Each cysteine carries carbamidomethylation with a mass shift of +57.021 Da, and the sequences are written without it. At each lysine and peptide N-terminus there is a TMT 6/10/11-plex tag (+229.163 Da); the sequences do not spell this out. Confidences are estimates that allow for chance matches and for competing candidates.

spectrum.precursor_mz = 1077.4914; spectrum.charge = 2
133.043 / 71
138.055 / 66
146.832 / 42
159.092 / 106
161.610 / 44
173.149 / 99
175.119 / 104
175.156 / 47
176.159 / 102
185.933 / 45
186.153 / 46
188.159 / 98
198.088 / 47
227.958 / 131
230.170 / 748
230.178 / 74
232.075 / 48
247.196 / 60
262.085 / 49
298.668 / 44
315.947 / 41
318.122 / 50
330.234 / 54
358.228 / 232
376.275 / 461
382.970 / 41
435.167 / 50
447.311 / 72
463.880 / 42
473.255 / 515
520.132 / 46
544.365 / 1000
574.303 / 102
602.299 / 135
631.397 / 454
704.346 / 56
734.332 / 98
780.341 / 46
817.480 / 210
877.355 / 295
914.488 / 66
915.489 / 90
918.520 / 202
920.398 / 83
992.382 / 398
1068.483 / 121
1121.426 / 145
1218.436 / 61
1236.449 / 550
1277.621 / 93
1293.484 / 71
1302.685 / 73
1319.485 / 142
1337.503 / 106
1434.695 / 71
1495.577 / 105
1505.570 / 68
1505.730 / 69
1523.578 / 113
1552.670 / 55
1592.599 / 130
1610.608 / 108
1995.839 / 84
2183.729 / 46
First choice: QDECDDEDTWSPAK (99%)
Mods: only the fixed ones
Explained intensity: 76%
Bond coverage: 12 of 13
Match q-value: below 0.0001
Organism: Drosophila melanogaster
Neutral mass: 2152.968 Da
Fragment assignments:
133.043 / 71 [imm(C(cam))]
138.055 / 66 [?]
146.832 / 42 [?]
159.092 / 106 [imm(W)]
161.610 / 44 [?]
173.149 / 99 [?]
175.119 / 104 [?]
175.156 / 47 [?]
176.159 / 102 [?]
185.933 / 45 [?]
186.153 / 46 [?]
188.159 / 98 [?]
198.088 / 47 [?]
227.958 / 131 [?]
230.170 / 748 [cleaved tag]
230.178 / 74 [?]
232.075 / 48 [?]
247.196 / 60 [?]
262.085 / 49 [?]
298.668 / 44 [?]
315.947 / 41 [?]
318.122 / 50 [?]
330.234 / 54 [a1]
358.228 / 232 [b1]
376.275 / 461 [y1]
382.970 / 41 [?]
435.167 / 50 [?]
447.311 / 72 [y2]
463.880 / 42 [?]
473.255 / 515 [b2]
520.132 / 46 [internal DECD]
544.365 / 1000 [y3]
574.303 / 102 [a3]
602.299 / 135 [b3]
631.397 / 454 [y4]
704.346 / 56 [?]
734.332 / 98 [?]
780.341 / 46 [?]
817.480 / 210 [y5]
877.355 / 295 [b5]
914.488 / 66 [?]
915.489 / 90 [?]
918.520 / 202 [y6]
920.398 / 83 [?]
992.382 / 398 [b6]
1068.483 / 121 [prec-H2O++]
1121.426 / 145 [b7]
1218.436 / 61 [b8-H2O]
1236.449 / 550 [b8]
1277.621 / 93 [y9]
1293.484 / 71 [?]
1302.685 / 73 [?]
1319.485 / 142 [b9-H2O]
1337.503 / 106 [b9]
1434.695 / 71 [?]
1495.577 / 105 [a10]
1505.570 / 68 [b10-H2O]
1505.730 / 69 [?]
1523.578 / 113 [b10]
1552.670 / 55 [y11]
1592.599 / 130 [b11-H2O]
1610.608 / 108 [b11]
1995.839 / 84 [?]
2183.729 / 46 [?]

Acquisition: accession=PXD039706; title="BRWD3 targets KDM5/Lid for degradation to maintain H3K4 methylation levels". Origin (species): Drosophila melanogaster. Sample conditions: material: embryos; time: 18-24 h after egg laying; extract: anti-HA immunoprecipitation; mixed conditions: BRWD3-HA IP and Oregon-R control IP, 3 replicates each. Protein digestion was performed with trypsin. The spectra come from Orbitrap Fusion, and fragmentation was by HCD.